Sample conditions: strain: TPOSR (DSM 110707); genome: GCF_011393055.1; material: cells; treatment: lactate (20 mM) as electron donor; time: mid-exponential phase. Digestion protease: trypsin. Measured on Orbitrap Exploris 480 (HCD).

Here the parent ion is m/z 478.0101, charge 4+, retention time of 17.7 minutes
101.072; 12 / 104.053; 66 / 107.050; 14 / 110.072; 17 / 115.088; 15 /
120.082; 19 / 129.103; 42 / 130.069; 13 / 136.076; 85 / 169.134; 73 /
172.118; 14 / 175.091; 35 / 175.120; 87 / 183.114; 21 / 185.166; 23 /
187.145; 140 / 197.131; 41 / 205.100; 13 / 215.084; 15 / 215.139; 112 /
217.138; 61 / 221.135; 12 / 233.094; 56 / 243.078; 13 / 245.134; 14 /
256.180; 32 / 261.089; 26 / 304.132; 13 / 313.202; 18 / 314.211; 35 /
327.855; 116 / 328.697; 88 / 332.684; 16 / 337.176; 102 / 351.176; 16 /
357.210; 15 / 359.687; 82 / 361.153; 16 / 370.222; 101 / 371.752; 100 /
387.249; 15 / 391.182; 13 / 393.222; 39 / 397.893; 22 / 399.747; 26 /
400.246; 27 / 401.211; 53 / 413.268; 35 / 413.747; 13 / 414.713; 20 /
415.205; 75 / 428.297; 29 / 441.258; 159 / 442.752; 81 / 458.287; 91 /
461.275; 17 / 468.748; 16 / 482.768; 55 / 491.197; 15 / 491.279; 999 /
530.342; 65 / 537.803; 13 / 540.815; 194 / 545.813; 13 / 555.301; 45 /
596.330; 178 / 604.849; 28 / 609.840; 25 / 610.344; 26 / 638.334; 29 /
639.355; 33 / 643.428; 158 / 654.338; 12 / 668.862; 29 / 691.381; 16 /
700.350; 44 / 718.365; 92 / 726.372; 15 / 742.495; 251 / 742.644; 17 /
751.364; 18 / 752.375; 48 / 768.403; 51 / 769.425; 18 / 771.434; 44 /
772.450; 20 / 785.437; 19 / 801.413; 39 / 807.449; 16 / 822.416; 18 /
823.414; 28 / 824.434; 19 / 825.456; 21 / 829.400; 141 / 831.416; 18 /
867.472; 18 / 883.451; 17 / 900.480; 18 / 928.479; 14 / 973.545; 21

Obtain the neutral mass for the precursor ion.
The expression (m/z − 1.00728) × 4 evaluates to 1908.011 Da.

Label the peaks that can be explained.
y1 (175.120), y3 (401.211), y5++ (328.697), y6 (785.437), y6++ (393.222), y7++ (442.752), y8++ (491.279), y8+++ (327.855), y9++ (540.815), y10++ (596.330), y10+++ (397.893), b2 (256.180), b3 (313.202), b4 (370.222), b5 (441.258), b5++ (221.135), b6 (555.301), b7 (718.365), b7++ (359.687), b8 (829.400), b8++ (415.205), b9 (928.479), y5-NH3 (639.355), y6-NH3 (768.403), y7-NH3 (867.472), y8-NH3++ (482.768), y11-H2O++ (668.862), y12-NH3++ (726.372), b7-H2O (700.350), b7-NH3++ (351.176), int(VP-CO) (169.134), int(VP) (197.131), immonium Y (136.076)

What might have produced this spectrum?
RVGGANYQ[-17.0265]VPVEVRPER
How sure: 90%

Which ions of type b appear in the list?
b2, b3, b4, b5, b6, b7, b8 and b9.